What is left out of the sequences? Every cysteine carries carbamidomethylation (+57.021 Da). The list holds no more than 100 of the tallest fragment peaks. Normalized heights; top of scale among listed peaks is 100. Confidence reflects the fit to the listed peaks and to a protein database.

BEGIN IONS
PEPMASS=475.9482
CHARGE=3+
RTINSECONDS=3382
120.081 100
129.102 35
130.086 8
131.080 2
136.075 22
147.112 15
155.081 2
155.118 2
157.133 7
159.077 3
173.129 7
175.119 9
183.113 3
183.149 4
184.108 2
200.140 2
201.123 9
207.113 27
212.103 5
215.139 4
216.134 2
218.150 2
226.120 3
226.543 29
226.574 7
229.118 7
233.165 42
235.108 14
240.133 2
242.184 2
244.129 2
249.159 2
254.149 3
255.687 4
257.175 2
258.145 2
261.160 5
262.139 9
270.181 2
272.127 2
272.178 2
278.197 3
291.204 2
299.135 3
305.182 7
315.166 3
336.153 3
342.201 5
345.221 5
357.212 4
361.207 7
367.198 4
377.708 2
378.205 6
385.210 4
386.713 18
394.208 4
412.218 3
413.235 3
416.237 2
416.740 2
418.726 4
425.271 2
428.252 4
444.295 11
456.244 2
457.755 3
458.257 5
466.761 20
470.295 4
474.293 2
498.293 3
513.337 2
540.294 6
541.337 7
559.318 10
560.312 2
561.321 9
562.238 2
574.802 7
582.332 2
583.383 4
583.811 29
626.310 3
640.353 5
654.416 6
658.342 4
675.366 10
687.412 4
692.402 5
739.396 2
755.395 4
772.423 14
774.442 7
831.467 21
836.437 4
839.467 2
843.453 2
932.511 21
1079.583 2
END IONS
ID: LKDLLAPNSLVDK
ID confidence: 99%
Not ruled out: none in contention
Monoisotopic mass: 1424.8239 Da; Error: -0.8 ppm; Backbone bonds with an ion: 11 of 12; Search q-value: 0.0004; Species: Fervidobacterium pennivorans; Residues whose order the peaks leave open: L1-K2
Peak identities:
129.102  y1-H2O
130.086  y1-NH3
147.112  y1
242.184  b2
244.129  y2-H2O
262.139  y2
357.212  b3
361.207  y3
377.708  y7-H2O²⁺
386.713  y7²⁺
470.295  b4
474.293  y4
561.321  y5
583.383  b5
654.416  b6
658.342  y6-NH3
675.366  y6
755.395  y7-NH3
772.423  y7
843.453  y8
Likely co-fragmented peptide: FISFTGSKDVGLR (3+), giving y1 175.119, b2 261.160, y3 345.221, y4 444.295, y5 559.318, y6 687.412, y7 774.442, y8 831.467, y9 932.511, y10 1079.583

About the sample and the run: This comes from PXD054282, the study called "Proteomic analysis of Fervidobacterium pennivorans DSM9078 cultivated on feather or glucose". Species: Fervidobacterium pennivorans DSM 9078. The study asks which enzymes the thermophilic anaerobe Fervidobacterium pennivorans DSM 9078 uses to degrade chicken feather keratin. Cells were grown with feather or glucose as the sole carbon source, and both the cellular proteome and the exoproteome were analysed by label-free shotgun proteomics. The sample: strain: DSM 9078; genome: CP003260. Peptides were produced with trypsin as the protease. Data were collected on Orbitrap Exploris 480.